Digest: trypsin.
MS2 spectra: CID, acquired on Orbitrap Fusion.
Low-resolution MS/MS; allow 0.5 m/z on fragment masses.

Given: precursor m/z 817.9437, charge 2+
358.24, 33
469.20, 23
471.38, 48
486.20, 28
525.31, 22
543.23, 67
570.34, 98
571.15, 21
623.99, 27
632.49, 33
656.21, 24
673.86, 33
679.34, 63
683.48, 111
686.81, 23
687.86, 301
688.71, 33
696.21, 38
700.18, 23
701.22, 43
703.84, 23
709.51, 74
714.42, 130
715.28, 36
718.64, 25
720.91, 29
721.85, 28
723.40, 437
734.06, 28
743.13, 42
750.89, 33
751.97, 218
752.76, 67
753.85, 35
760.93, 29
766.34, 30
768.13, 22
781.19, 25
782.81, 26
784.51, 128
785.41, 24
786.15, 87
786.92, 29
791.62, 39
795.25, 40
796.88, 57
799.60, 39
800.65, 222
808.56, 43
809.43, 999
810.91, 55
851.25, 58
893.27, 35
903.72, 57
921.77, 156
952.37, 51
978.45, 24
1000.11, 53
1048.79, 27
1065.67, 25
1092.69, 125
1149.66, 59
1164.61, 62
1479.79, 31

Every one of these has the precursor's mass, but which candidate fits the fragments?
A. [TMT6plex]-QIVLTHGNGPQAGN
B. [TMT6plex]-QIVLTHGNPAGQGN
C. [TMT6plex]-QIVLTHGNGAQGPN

(A)
Per candidate, the matched b and y ions number 20 for A, 16 for B and 18 for C.

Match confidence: confident
Annotation:
358.24 b1
469.20 y5-17
471.38 b2
486.20 y5
525.31 y6-18
543.23 y6
570.34 b3
571.15 b3 M+1
683.48 b4
687.86 b11(2+)
714.42 y8
715.28 y8 M+1
723.40 b12(2+)
751.97 b13(2+)
784.51 b5
785.41 b5 M+1
809.43 precursor-18(2+)
851.25 y9
903.72 b6-18
921.77 b6
952.37 y10
1092.69 b8
1149.66 b9
1164.61 y12